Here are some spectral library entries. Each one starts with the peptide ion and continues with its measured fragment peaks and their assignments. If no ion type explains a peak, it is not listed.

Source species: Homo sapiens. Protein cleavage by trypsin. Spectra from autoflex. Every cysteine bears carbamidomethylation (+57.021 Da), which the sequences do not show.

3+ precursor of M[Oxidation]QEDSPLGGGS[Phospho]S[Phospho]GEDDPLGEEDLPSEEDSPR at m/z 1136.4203
BEGIN PEAKS
458.706 = 171 (y8^2)
474.233 = 91 (y4)
520.170 = 53 (b4)
603.270 = 156 (y5)
607.200 = 255 (b5)
641.276 = 51 (internal-PLGEED)
730.314 = 237 (y13^2)
732.302 = 58 (y6)
817.336 = 235 (b7)
819.347 = 113 (y7)
835.378 = 465 (y15^2)
874.365 = 101 (b8)
892.891 = 73 (y16^2)
916.399 = 1000 (y8)
988.391 = 66 (b10)
1029.479 = 92 (y9)
1103.766 = 143 (p-H3PO4^3)
1130.415 = 62 (p-H2O^3)
1130.751 = 221 (p-NH3^3)
1238.930 = 70 (y22^2)
1267.450 = 60 (y23^2)
1273.542 = 50 (y11)
END PEAKS
Chance of being right: 99%

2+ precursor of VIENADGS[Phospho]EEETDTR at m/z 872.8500
BEGIN PEAKS
213.160 = 145 (b2)
276.166 = 351 (y2)
342.202 = 286 (b3)
492.241 = 399 (y4)
510.259 = 233 (b5-NH3)
527.283 = 1000 (b5)
621.283 = 426 (y5)
645.226 = 142 (y11^2)
702.245 = 172 (y12^2)
702.746 = 180 (y12^2 isotope)
717.780 = 497 (y13-H3PO4^2)
750.322 = 188 (y6)
766.767 = 386 (y13^2)
823.857 = 983 (p-H3PO4^2)
863.843 = 201 (p-H2O^2)
864.337 = 282 (p-NH3^2)
879.363 = 209 (y7)
1005.418 = 129 (y9-H3PO4)
1046.381 = 118 (y8)
1120.440 = 590 (y10-H3PO4)
1218.411 = 881 (y10)
1289.446 = 259 (y11)
1532.555 = 203 (y13)
END PEAKS
Chance of being right: 99%